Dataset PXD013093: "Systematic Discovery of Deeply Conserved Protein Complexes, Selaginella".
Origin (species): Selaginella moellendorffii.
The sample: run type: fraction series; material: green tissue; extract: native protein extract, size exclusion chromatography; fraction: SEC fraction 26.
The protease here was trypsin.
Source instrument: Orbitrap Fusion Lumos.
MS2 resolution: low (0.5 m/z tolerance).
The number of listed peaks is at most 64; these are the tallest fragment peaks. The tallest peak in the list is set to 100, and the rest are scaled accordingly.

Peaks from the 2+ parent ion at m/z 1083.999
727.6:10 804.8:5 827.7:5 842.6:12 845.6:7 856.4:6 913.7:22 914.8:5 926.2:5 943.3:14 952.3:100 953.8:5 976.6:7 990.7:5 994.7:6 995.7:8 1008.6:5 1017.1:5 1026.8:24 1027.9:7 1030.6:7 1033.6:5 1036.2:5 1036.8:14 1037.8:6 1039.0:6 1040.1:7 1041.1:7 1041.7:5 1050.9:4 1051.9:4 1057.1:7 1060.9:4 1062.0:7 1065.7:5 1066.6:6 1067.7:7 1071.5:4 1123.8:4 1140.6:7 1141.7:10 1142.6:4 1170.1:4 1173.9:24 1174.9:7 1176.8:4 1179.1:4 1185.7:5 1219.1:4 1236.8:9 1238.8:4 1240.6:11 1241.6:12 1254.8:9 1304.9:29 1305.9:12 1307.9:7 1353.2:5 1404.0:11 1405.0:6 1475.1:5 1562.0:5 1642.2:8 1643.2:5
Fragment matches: 727.6 (y_7), 842.6 (y_8), 913.7 (y_9), 1026.8 (y_10), 1173.9 (y_11), 1304.9 (y_12), 1404.0 (y_13), 1562.0 (y_15), 952.3 (y_18 2+), 994.7 (b_9), 1141.7 (b_10), 1254.8 (b_11), 943.3 (y_18-H2O 2+), 845.6 (b_8-H2O), 976.6 (b_9-H2O), 1123.8 (b_10-H2O), 1236.8 (b_11-H2O), 1307.9 (b_12-H2O), 914.8 (y_9 isotope), 1027.9 (y_10 isotope), 1142.6 (b_10 isotope), 1174.9 (y_11 isotope), 1305.9 (y_12 isotope), 1405.0 (y_13 isotope)
Proposed sequence: TYPEDSAVMFLADGSATYTK (99%)
Elemental formula: C96H143N21O34S; Theoretical neutral mass: 2165.9827 Da; Cleavages seen: 9 of 19; Residues the ladder does not order: T1-Y2, P3-D5, S6-A7, G14-K20